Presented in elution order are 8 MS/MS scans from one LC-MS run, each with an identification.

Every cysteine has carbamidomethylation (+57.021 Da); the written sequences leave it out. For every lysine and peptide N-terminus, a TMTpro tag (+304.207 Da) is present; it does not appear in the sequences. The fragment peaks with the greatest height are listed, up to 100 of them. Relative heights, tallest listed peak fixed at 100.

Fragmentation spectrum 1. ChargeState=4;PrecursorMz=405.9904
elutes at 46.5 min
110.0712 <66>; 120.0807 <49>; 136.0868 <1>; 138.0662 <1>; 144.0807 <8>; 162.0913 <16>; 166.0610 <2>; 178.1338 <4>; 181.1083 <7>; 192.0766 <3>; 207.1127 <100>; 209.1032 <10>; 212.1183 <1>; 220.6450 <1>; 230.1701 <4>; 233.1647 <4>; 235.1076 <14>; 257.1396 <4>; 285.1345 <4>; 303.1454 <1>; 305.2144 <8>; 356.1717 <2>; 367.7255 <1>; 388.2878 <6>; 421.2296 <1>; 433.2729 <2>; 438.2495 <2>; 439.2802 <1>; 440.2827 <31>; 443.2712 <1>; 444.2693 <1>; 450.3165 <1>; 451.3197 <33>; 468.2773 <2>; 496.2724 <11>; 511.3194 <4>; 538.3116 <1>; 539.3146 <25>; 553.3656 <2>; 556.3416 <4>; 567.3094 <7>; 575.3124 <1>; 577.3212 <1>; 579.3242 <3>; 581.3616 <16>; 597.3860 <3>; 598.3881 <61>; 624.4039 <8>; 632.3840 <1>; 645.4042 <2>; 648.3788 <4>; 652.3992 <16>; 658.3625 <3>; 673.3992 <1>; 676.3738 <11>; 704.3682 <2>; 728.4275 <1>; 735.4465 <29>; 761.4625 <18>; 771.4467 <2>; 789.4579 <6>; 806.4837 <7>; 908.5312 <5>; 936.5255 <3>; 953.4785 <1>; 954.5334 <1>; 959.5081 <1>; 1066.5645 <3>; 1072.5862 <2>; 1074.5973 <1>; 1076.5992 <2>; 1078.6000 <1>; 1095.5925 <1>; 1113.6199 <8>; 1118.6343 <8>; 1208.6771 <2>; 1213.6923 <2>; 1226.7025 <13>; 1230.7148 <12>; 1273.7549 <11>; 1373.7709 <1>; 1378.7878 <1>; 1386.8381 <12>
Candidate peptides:
* SFLYAHFK - secure
Calculated mass: 1619.9321 Da | Explained intensity: 64% | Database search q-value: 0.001 | Species: Rattus norvegicus | Measured neutral mass: 1619.932 Da
Annotation:
451.3197	y_1 +K
598.3881	y_2 +F
735.4465	y_3 +H
806.4837	y_4 +A
539.3146	b_2 +SF
652.3992	b_3 +L
581.3616	y_2-17
789.4579	y_4-17
511.3194	a_2
624.4039	a_3
181.1083	internal AH-28
207.1127	internal YA-28
209.1032	internal AH
235.1076	internal YA
257.1396	internal HF-28
285.1345	internal HF
356.1717	internal AHF
110.0712	immonium H
120.0807	immonium F
305.2144	cleaved tag

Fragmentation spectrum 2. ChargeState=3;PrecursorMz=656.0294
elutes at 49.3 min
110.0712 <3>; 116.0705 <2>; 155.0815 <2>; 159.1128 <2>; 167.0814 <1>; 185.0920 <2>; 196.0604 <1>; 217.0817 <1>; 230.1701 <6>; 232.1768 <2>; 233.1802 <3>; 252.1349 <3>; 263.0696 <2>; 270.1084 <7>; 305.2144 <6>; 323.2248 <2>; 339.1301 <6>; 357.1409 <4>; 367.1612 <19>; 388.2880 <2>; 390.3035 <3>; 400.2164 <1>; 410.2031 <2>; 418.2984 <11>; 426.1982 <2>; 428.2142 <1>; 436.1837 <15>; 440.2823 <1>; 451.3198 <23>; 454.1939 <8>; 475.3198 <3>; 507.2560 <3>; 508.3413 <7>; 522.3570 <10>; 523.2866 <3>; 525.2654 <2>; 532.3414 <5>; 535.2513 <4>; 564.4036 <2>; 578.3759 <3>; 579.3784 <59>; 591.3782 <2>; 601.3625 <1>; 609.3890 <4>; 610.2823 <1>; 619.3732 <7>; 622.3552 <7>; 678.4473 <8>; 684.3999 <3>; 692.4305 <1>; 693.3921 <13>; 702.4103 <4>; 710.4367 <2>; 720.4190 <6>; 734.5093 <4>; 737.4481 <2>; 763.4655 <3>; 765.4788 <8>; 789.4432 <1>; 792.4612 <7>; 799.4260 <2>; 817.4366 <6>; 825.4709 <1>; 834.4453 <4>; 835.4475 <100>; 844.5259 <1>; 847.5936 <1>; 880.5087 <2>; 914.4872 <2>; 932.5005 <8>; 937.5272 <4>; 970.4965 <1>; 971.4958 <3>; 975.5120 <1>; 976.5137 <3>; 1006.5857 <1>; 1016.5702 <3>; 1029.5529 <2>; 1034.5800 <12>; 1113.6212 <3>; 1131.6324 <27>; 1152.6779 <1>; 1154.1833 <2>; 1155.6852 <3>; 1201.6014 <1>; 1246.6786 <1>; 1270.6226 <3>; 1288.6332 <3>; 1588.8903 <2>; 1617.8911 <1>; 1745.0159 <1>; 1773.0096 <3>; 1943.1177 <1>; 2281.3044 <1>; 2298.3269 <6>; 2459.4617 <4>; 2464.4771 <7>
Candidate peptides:
* IGGSTDPPGDSVGAK - secure
Calculated mass: 1965.0664 Da | Explained intensity: 67% | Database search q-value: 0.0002 | Species: Rattus norvegicus | Measured neutral mass: 1965.066 Da
Annotation:
451.3198	y_1 +K
522.3570	y_2 +A
579.3784	y_3 +G
678.4473	y_4 +V
765.4788	y_5 +S
880.5087	y_6 +D
937.5272	y_7 +G
1034.5800	y_8 +P
1131.6324	y_9 +P
418.2984	b_1 +I
475.3198	b_2 +G
532.3414	b_3 +G
619.3732	b_4 +S
720.4190	b_5 +T
835.4475	b_6 +D
932.5005	b_7 +P
1029.5529	b_8 +P
1201.6014	b_10 +GD
1288.6332	b_11 +S
1016.5702	y_8-18
1113.6212	y_9-18
601.3625	b_4-18
702.4103	b_5-18
817.4366	b_6-18
914.4872	b_7-18
1270.6226	b_11-18
390.3035	a_1
591.3782	a_4
692.4305	a_5
155.0815	internal PG
217.0817	internal TD
252.1349	internal PPG
270.1084	internal PGD
357.1409	internal PGDS
367.1612	internal DPPG
454.1939	internal PPGDS
305.2144	cleaved tag

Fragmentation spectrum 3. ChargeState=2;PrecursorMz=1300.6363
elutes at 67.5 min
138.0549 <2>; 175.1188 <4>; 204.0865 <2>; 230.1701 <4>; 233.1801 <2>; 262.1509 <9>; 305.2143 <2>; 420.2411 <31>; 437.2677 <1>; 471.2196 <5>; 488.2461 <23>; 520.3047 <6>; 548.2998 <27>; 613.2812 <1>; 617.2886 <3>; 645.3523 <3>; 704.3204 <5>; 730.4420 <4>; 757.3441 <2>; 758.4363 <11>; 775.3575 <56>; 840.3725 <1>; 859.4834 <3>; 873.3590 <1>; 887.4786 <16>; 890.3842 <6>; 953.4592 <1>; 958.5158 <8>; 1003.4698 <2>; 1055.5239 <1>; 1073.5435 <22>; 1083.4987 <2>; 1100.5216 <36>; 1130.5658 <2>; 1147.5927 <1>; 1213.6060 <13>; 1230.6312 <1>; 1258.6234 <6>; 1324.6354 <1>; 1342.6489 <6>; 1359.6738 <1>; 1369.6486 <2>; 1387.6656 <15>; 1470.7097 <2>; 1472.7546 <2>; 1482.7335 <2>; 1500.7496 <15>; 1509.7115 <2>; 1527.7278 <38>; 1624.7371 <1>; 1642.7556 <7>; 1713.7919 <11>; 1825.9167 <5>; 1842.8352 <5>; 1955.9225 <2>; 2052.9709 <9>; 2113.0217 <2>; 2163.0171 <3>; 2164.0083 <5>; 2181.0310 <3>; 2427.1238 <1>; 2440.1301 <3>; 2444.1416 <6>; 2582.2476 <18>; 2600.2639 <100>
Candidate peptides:
* DQPLEADGQELPLDASEPESR - secure
Calculated mass: 2599.2574 Da | Explained intensity: 93% | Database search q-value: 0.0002 | Species: Rattus norvegicus | Measured neutral mass: 2599.258 Da
Annotation:
175.1188	y_1 +R
262.1509	y_2 +S
488.2461	y_4 +PE
617.2886	y_5 +E
704.3204	y_6 +S
775.3575	y_7 +A
890.3842	y_8 +D
1003.4698	y_9 +L
1100.5216	y_10 +P
1213.6060	y_11 +L
1342.6489	y_12 +E
1470.7097	y_13 +Q
1527.7278	y_14 +G
1642.7556	y_15 +D
1713.7919	y_16 +A
1842.8352	y_17 +E
1955.9225	y_18 +L
2052.9709	y_19 +P
2181.0310	y_20 +Q
420.2411	b_1 +D
548.2998	b_2 +Q
645.3523	b_3 +P
758.4363	b_4 +L
887.4786	b_5 +E
958.5158	b_6 +A
1073.5435	b_7 +D
1130.5658	b_8 +G
1258.6234	b_9 +Q
1387.6656	b_10 +E
1500.7496	b_11 +L
1825.9167	b_14 +PLD
2113.0217	b_17 +ASE
471.2196	y_4-17
757.3441	y_7-18
873.3590	y_8-17
1083.4987	y_10-17
1324.6354	y_12-18
1509.7115	y_14-18
1624.7371	y_15-18
2163.0171	y_20-18
2164.0083	y_20-17
1055.5239	b_7-18
1369.6486	b_10-18
1482.7335	b_11-18
520.3047	a_2
730.4420	a_4
859.4834	a_5
1230.6312	a_9
1359.6738	a_10
1472.7546	a_11
2600.2639	prec
613.2812	internal PLDASE
305.2143	cleaved tag

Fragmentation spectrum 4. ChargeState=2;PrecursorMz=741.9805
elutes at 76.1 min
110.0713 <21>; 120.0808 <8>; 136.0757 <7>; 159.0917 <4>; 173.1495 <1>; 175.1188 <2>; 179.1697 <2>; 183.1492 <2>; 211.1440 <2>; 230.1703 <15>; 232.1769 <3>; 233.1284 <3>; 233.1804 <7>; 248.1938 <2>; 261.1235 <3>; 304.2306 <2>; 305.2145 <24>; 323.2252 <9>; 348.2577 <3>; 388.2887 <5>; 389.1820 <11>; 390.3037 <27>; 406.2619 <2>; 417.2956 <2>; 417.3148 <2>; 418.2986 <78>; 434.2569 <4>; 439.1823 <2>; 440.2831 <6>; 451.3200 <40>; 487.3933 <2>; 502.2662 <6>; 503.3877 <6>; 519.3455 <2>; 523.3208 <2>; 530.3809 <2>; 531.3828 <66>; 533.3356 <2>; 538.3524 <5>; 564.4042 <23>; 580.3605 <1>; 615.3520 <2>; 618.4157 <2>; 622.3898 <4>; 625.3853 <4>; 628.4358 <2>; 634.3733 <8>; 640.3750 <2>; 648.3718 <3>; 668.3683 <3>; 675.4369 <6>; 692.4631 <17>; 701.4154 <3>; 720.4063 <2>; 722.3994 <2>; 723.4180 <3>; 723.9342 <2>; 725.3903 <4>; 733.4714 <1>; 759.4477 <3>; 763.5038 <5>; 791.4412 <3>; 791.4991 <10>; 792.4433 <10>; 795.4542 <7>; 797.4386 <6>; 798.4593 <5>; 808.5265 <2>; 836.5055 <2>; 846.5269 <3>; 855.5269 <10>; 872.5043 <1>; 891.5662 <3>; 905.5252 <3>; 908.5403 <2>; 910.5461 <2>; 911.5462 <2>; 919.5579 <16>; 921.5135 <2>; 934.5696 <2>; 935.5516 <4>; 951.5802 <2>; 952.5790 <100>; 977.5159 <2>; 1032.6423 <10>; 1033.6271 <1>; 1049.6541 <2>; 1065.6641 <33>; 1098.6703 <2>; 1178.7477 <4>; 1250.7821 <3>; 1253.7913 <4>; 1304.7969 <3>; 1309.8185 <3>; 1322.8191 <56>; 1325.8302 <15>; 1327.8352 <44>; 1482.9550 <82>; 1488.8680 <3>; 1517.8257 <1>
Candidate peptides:
* ILPYQLK - secure
Calculated mass: 1481.9467 Da | Explained intensity: 62% | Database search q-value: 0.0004 | Species: Rattus norvegicus | Measured neutral mass: 1481.946 Da
Annotation:
451.3200	y_1 +K
564.4042	y_2 +L
692.4631	y_3 +Q
855.5269	y_4 +Y
952.5790	y_5 +P
1065.6641	y_6 +L
533.3356	y_6(2+)
418.2986	b_1 +I
531.3828	b_2 +L
628.4358	b_3 +P
791.4991	b_4 +Y
919.5579	b_5 +Q
1032.6423	b_6 +L
675.4369	y_3-17
935.5516	y_5-17
390.3037	a_1
503.3877	a_2
763.5038	a_4
891.5662	a_5
733.4714	prec-17(2+)
1482.9550	prec
183.1492	internal LP-28
211.1440	internal LP
233.1284	internal PY-28
261.1235	internal PY
389.1820	internal PYQ
502.2662	internal LPYQ
136.0757	immonium Y
305.2145	cleaved tag

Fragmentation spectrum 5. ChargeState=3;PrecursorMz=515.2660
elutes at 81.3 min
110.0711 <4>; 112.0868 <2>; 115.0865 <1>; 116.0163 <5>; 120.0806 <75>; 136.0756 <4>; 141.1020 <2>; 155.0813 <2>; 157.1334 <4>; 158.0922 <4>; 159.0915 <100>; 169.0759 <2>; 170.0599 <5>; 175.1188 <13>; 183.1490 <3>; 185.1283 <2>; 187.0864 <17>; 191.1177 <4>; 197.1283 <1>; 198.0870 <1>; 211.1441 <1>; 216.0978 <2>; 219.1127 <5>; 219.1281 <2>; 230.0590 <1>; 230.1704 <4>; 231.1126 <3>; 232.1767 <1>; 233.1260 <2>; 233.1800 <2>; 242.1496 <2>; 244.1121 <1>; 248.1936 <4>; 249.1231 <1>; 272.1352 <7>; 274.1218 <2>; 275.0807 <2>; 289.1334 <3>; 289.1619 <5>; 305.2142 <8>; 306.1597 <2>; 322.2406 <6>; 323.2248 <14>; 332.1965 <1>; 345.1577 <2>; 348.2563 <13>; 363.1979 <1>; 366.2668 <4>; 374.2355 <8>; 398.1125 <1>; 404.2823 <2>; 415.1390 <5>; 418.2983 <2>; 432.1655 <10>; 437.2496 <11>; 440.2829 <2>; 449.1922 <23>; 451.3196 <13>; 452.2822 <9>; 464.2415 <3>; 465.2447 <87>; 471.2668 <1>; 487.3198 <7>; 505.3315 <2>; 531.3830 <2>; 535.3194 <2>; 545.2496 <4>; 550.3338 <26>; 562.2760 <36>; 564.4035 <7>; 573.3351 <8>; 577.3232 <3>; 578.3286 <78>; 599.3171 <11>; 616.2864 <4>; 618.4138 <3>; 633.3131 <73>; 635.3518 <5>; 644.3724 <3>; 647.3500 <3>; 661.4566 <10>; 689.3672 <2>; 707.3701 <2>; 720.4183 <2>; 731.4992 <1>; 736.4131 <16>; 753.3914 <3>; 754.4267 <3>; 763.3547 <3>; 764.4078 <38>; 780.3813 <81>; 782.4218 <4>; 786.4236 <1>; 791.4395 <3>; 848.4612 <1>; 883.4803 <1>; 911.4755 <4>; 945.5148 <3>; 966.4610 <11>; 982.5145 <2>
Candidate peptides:
* CIWFALCNR - secure
Calculated mass: 1542.7760 Da | Explained intensity: 75% | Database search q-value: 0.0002 | Species: Rattus norvegicus | Measured neutral mass: 1542.776 Da
Annotation:
175.1188	y_1 +R
289.1619	y_2 +N
449.1922	y_3 +C
562.2760	y_4 +L
633.3131	y_5 +A
780.3813	y_6 +F
966.4610	y_7 +W
465.2447	b_1 +C
578.3286	b_2 +I
764.4078	b_3 +W
911.4755	b_4 +F
982.5145	b_5 +A
158.0922	y_1-17
272.1352	y_2-17
432.1655	y_3-17
545.2496	y_4-17
616.2864	y_5-17
763.3547	y_6-17
437.2496	a_1
550.3338	a_2
736.4131	a_3
883.4803	a_4
157.1334	internal AL-28
185.1283	internal AL
191.1177	internal FA-28
219.1127	internal FA
274.1218	internal LC
275.0807	internal CN
332.1965	internal FAL
345.1577	internal ALC
112.0868	immonium R-17
120.0806	immonium F
159.0915	immonium W
305.2142	cleaved tag

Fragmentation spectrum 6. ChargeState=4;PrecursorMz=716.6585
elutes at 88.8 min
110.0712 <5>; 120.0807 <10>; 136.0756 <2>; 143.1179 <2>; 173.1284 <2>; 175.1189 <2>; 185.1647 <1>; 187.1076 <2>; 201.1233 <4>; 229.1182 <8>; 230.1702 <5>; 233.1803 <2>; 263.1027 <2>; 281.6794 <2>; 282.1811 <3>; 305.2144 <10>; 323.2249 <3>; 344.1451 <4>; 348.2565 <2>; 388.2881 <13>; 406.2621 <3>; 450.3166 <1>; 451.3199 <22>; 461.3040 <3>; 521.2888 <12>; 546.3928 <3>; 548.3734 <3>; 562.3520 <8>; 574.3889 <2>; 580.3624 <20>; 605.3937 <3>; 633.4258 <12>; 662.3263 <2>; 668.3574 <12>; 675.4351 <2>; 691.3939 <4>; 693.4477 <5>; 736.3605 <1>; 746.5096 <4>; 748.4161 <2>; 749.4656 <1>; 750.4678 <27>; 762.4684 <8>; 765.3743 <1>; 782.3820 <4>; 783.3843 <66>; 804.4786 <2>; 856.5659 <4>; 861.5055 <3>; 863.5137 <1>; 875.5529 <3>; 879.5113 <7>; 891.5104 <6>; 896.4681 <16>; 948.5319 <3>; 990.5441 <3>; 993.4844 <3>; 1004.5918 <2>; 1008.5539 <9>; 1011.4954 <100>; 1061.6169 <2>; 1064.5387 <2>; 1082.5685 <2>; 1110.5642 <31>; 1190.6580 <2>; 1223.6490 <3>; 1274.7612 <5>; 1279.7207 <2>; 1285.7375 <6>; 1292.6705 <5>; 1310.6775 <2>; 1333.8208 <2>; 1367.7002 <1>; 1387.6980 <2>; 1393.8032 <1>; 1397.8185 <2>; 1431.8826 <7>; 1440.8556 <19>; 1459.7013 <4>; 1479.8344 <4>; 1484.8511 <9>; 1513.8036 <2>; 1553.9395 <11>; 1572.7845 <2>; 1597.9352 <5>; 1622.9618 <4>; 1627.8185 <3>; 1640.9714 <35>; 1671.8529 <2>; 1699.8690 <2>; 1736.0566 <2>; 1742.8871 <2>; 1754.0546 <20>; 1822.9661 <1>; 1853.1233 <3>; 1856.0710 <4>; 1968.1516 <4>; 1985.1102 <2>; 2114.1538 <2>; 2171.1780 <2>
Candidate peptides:
* TDFDLDVISLKEEGLEK - secure
Calculated mass: 2862.6048 Da | Explained intensity: 78% | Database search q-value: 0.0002 | Measured neutral mass: 2862.605 Da
Annotation:
451.3199	y_1 +K
580.3624	y_2 +E
693.4477	y_3 +L
750.4678	y_4 +G
879.5113	y_5 +E
1008.5539	y_6 +E
1440.8556	y_7 +K
1553.9395	y_8 +L
1640.9714	y_9 +S
1754.0546	y_10 +I
1853.1233	y_11 +V
1968.1516	y_12 +D
406.2621	b_1 +T
521.2888	b_2 +D
668.3574	b_3 +F
783.3843	b_4 +D
896.4681	b_5 +L
1011.4954	b_6 +D
1110.5642	b_7 +V
1223.6490	b_8 +I
1310.6775	b_9 +S
1856.0710	b_11 +LK
1985.1102	b_12 +E
2114.1538	b_13 +E
2171.1780	b_14 +G
562.3520	y_2-18
281.6794	y_2-18(2+)
675.4351	y_3-18
861.5055	y_5-18
990.5441	y_6-18
1622.9618	y_9-18
1736.0566	y_10-18
765.3743	b_4-18
993.4844	b_6-18
1292.6705	b_9-18
1082.5685	a_7
173.1284	internal IS-28
201.1233	internal IS
229.1182	internal DL
263.1027	internal DF
344.1451	internal DLD
546.3928	internal LK
633.4258	internal SLK
691.3939	internal KEE
746.5096	internal ISLK
748.4161	internal KEEG
762.4684	internal SLKE
804.4786	internal LKEE
120.0807	immonium F
305.2144	cleaved tag

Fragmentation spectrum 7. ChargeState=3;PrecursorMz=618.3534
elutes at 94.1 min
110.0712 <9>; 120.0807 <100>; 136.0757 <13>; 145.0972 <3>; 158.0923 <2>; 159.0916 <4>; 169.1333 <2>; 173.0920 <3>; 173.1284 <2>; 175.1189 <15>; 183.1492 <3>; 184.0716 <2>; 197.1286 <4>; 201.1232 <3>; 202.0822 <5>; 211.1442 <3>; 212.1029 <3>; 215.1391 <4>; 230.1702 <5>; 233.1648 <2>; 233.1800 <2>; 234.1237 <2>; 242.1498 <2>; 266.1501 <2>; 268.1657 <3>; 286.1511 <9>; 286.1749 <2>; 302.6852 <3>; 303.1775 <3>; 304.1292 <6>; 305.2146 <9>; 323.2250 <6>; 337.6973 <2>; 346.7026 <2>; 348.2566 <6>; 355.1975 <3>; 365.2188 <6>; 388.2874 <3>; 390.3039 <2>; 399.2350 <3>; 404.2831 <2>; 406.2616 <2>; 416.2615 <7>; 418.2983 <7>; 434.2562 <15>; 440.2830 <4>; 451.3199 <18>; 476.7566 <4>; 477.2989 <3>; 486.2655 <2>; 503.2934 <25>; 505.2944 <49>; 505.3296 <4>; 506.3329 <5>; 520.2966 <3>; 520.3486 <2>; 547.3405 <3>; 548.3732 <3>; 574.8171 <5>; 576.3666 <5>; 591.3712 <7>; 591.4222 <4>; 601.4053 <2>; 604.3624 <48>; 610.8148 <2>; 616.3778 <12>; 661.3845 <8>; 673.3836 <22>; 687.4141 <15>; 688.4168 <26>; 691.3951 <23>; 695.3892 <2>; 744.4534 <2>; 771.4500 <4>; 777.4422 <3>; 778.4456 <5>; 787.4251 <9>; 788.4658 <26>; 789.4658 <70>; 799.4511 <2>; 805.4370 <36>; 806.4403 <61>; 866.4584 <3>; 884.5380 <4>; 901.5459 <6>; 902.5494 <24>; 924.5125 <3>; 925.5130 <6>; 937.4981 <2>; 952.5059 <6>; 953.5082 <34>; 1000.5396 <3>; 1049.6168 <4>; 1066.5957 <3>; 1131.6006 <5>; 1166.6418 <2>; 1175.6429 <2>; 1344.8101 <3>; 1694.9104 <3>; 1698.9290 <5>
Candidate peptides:
* EAVSNFLTALSLQR - secure
Calculated mass: 1852.0379 Da | Explained intensity: 53% | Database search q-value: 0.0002 | Species: Rattus norvegicus | Measured neutral mass: 1852.038 Da
Annotation:
175.1189	y_1 +R
303.1775	y_2 +Q
416.2615	y_3 +L
503.2934	y_4 +S
616.3778	y_5 +L
687.4141	y_6 +A
788.4658	y_7 +T
901.5459	y_8 +L
434.2562	b_1 +E
505.2944	b_2 +A
604.3624	b_3 +V
691.3951	b_4 +S
805.4370	b_5 +N
952.5059	b_6 +F
1166.6418	b_8 +LT
158.0923	y_1-17
286.1511	y_2-17
399.2350	y_3-17
486.2655	y_4-17
673.3836	b_4-18
787.4251	b_5-18
406.2616	a_1
477.2989	a_2
576.3666	a_3
777.4422	a_5
924.5125	a_6
145.0972	internal TA-28
173.0920	internal TA
173.1284	internal LS-28
184.0716	internal SN-18
197.1286	internal LT-18
201.1232	internal LS
202.0822	internal SN
215.1391	internal LT
242.1498	internal LQ
268.1657	internal LTA-18
286.1749	internal LTA
120.0807	immonium F
305.2146	cleaved tag

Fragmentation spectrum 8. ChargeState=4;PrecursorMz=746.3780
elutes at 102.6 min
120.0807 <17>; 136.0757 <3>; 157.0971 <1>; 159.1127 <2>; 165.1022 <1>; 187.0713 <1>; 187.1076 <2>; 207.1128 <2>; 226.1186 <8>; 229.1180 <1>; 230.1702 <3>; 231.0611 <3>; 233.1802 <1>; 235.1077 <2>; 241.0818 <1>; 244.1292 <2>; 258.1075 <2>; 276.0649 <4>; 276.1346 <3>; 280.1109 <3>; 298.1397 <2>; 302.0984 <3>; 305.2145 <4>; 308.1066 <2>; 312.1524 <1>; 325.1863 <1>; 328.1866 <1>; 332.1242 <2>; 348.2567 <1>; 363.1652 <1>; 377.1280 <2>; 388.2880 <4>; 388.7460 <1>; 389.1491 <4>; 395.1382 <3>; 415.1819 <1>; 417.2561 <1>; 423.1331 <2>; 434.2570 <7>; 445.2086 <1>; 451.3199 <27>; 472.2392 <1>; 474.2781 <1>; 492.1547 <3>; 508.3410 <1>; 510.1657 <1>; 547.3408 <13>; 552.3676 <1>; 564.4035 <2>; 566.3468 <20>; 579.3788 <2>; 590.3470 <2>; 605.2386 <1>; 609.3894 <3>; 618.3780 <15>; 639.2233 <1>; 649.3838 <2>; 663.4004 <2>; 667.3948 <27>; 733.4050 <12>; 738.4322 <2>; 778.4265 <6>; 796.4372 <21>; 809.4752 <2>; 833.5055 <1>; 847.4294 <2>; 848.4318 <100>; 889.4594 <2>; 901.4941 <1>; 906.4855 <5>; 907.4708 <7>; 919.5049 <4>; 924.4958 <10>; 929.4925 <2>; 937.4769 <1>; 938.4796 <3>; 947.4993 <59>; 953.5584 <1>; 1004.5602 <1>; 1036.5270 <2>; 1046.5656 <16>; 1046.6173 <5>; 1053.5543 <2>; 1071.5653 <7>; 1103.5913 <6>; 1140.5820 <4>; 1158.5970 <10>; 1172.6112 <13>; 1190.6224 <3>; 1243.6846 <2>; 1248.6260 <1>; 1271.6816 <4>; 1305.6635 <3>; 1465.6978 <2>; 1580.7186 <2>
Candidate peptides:
* ELADDVVGSVLDCFSFQETDK - secure
Calculated mass: 2981.4825 Da | Explained intensity: 87% | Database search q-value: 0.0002 | Measured neutral mass: 2981.483 Da
Annotation:
451.3199	y_1 +K
566.3468	y_2 +D
667.3948	y_3 +T
796.4372	y_4 +E
924.4958	y_5 +Q
1071.5653	y_6 +F
1158.5970	y_7 +S
1305.6635	y_8 +F
1465.6978	y_9 +C
1580.7186	y_10 +D
434.2570	b_1 +E
547.3408	b_2 +L
618.3780	b_3 +A
733.4050	b_4 +D
848.4318	b_5 +D
947.4993	b_6 +V
1046.5656	b_7 +V
1103.5913	b_8 +G
1190.6224	b_9 +S
649.3838	y_3-18
778.4265	y_4-18
906.4855	y_5-18
907.4708	y_5-17
1053.5543	y_6-18
1140.5820	y_7-18
929.4925	b_6-18
1172.6112	b_9-18
1271.6816	b_10-18
919.5049	a_6
157.0971	internal VG
159.1127	internal SV-28
187.0713	internal AD
187.1076	internal SV
207.1128	internal FS-28
226.1186	internal VGS-18
229.1180	internal LD
231.0611	internal DD
235.1077	internal FS
244.1292	internal VGS
258.1075	internal QE
276.0649	internal DC
276.1346	internal FQ
280.1109	internal CF-28
302.0984	internal ADD
308.1066	internal CF
328.1866	internal VLD
363.1652	internal SFQ
377.1280	internal CFS-18
389.1491	internal LDC
395.1382	internal CFS
415.1819	internal LADD
423.1331	internal DCF
510.1657	internal DCFS
120.0807	immonium F
305.2145	cleaved tag
Looks chimeric with: SLSALGNVISALAEGTK, charge 3, m/z 747.11; its peaks: y_2 552.3676, y_3 609.3894, b_4 663.4004, y_4 738.4322, b_6 833.5055, b_8 1046.6173

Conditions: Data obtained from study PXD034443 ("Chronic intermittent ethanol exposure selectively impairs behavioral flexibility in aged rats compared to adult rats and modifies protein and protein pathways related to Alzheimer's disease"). The sample is from Rattus norvegicus. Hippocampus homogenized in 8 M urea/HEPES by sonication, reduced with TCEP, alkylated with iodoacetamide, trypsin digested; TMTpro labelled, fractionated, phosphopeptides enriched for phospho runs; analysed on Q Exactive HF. Recorded for this sample: material: hippocampus; time: young adult (8 weeks old at start); tmt mix: ethanol gavage and water gavage rats; fraction: 23. Protein digestion was performed with trypsin. The instrument in this experiment was Q Exactive HF.